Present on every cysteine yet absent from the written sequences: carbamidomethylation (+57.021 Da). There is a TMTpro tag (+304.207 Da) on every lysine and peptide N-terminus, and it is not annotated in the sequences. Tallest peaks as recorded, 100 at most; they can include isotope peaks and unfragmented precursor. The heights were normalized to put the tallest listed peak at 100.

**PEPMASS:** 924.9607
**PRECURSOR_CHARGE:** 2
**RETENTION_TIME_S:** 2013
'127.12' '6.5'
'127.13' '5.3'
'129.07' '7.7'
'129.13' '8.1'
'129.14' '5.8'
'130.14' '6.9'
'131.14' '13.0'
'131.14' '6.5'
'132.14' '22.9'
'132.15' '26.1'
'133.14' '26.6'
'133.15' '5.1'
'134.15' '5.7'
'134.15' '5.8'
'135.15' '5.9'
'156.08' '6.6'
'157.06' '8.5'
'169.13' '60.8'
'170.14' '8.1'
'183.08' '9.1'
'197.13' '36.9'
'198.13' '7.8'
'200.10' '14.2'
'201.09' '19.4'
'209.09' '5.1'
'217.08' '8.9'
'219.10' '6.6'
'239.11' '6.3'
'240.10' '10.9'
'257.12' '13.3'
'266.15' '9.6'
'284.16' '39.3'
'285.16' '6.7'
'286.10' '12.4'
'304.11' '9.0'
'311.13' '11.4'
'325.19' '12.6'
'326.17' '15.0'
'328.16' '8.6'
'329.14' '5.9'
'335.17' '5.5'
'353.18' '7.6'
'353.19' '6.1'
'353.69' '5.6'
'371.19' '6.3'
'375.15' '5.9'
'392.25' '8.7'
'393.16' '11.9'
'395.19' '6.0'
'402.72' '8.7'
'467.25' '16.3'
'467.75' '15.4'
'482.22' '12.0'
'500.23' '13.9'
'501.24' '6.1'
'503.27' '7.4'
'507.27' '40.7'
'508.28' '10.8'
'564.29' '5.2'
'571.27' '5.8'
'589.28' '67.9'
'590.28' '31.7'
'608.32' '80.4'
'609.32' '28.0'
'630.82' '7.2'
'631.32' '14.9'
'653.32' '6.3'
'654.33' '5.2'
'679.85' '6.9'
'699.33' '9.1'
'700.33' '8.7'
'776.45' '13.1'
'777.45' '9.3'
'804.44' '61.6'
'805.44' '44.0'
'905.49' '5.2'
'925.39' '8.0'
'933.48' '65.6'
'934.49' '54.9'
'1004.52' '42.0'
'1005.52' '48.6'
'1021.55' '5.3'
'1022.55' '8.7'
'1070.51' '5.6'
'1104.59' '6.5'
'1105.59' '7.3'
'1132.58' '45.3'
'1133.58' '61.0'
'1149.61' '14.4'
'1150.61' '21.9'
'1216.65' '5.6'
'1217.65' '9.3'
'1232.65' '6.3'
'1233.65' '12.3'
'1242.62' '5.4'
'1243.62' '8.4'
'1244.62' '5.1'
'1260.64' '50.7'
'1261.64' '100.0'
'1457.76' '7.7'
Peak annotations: [(219.10, "y2"), (393.16, "y4"), (589.28, "y6"), (392.25, "b1"), (507.27, "b2"), (608.32, "b3"), (804.44, "b5"), (933.48, "b6"), (1004.52, "b7"), (1132.58, "b8"), (1260.64, "b9"), (201.09, "y2-H2O"), (375.15, "y4-H2O"), (571.27, "y6-H2O"), (699.33, "y7-H2O"), (1242.62, "b9-H2O"), (776.45, "a5"), (905.49, "a6"), (1104.59, "a8"), (1232.65, "a9"), (266.15, "PVS-H2O internal"), (284.16, "PVS internal"), (286.10, "SSE-H2O internal"), (304.11, "SSE internal"), (311.13, "EAQ-H2O internal"), (325.19, "QPV internal"), (326.17, "PVE internal"), (328.16, "AQQ internal"), (329.14, "EAQ internal"), (371.19, "PVSS internal"), (500.23, "PVSSE internal"), (653.32, "PVEAQQ internal"), (127.12, "reporter ion"), (127.13, "reporter ion"), (129.13, "reporter ion"), (129.14, "reporter ion"), (130.14, "reporter ion"), (131.14, "reporter ion"), (131.14, "reporter ion"), (132.14, "reporter ion"), (132.15, "reporter ion"), (133.14, "reporter ion"), (133.15, "reporter ion"), (134.15, "reporter ion"), (134.15, "reporter ion"), (135.15, "reporter ion"), (285.16, "PVS internal isotope"), (501.24, "PVSSE internal isotope"), (508.28, "b2 isotope"), (590.28, "y6 isotope"), (609.32, "b3 isotope"), (654.33, "PVEAQQ internal isotope"), (777.45, "a5 isotope"), (805.44, "b5 isotope"), (934.49, "b6 isotope"), (1005.52, "b7 isotope"), (1105.59, "a8 isotope"), (1133.58, "b8 isotope")]
Proposed peptide: SDTPVEAQQPVSSEA
Confidence: confident
Chemical formula: C71[13C]7H126N18[15N]2O31; Protein match: WD repeat-containing protein 47 (Wdr47, Q8CGF6); Protein positions: 378-392; Precursor neutral mass: 1847.907 Da; Cleavage: one end was not made by the enzyme

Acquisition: Taxon: Mus musculus. Sample details: extract: streptavidin-enriched biotinylated proteins; fraction: fraction 1. The digesting enzyme was trypsin. Fragmented using HCD.